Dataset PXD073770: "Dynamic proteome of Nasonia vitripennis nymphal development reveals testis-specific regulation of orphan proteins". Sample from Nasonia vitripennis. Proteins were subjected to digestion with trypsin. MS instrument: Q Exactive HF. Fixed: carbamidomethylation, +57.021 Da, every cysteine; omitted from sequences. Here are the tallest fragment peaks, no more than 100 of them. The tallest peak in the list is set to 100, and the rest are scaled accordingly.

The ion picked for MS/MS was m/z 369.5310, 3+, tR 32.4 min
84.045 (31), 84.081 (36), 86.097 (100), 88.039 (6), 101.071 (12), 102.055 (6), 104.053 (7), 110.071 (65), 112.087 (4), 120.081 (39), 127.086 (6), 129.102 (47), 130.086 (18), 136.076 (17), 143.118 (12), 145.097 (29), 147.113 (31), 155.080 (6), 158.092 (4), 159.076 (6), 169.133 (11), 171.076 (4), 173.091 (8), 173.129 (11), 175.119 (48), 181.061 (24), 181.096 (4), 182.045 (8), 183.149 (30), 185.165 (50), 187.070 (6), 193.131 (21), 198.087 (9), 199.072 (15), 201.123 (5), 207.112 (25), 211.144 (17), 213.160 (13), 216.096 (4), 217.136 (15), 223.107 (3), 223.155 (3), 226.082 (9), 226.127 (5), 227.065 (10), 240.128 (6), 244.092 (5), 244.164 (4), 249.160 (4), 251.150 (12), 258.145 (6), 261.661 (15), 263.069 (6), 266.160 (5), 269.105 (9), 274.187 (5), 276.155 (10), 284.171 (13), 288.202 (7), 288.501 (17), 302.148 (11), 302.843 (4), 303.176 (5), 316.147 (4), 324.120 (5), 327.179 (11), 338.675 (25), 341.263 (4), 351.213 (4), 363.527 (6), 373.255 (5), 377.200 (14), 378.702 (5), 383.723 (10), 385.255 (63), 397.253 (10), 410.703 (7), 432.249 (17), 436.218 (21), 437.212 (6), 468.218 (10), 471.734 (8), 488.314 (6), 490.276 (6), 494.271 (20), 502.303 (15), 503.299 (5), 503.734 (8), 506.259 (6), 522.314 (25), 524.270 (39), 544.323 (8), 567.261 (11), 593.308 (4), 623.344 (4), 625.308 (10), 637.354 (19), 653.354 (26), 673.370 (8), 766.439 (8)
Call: QDPIMHPLR (99%)
Molecular formula: C48H79N15O13S | Mass error: +0.8 ppm | Matched intensity: 39% | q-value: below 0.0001 | Order not shown by the fragments: Q1-D2
Marked peaks: {"84.045": "immonium Q-NH3", "86.097": "immonium L/I", "88.039": "immonium D", "101.071": "a1", "104.053": "immonium M", "110.071": "immonium H", "112.087": "immonium R-NH3", "158.092": "y1-NH3", "175.119": "y1", "193.131": "y3++", "216.096": "a2", "226.082": "b2-H2O", "227.065": "b2-NH3", "244.092": "b2", "261.661": "y4++", "288.202": "y2", "288.501": "y7+++", "324.120": "b3-NH3", "327.179": "y5++", "363.527": "precursor-H2O+++", "383.723": "y6++", "385.255": "y3", "432.249": "y7++", "436.218": "b4-H2O", "522.314": "y4", "567.261": "b5-H2O", "653.354": "y5", "766.439": "y6"}